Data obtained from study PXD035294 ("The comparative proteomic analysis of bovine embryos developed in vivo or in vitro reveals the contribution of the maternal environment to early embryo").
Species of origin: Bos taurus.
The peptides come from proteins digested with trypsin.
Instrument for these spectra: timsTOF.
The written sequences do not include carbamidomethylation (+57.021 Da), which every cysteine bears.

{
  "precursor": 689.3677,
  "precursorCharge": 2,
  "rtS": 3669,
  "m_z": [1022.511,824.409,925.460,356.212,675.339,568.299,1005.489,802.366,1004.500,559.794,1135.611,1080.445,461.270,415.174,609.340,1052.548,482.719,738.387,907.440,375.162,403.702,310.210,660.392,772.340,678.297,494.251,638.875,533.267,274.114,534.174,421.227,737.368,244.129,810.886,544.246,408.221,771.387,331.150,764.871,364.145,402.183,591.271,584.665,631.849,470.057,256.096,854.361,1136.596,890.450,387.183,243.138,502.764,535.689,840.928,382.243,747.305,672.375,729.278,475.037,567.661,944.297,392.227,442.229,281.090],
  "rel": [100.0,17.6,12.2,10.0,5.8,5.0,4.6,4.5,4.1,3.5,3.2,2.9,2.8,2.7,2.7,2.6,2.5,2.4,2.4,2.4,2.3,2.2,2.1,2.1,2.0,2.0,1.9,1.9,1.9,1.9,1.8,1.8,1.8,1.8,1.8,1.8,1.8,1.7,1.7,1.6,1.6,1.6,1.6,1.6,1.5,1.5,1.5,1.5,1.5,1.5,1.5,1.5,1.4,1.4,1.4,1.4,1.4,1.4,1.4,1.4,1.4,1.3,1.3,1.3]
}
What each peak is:
1022.511 → y9
824.409 → y7
925.460 → y8
356.212 → b3
568.299 → y10^2+
1005.489 → y9-NH3
1004.500 → y9-H2O
559.794 → y10-NH3^2+
1135.611 → y10
461.270 → y4
907.440 → y8-H2O
403.702 → y7-H2O^2+
737.368 → y6
243.138 → b2
502.764 → y9-H2O^2+
Putative peptide: EIIPTSEFINSK
How sure: firm, 99%
Alternatives: none in contention
Modifications: none | Chemical formula: C62H100N14O21 | Bonds covered: 6 of 11 | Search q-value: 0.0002 | Precursor neutral mass: 1376.721 Da | Order not shown by the fragments: E1-I2, E7-F8, I9-K12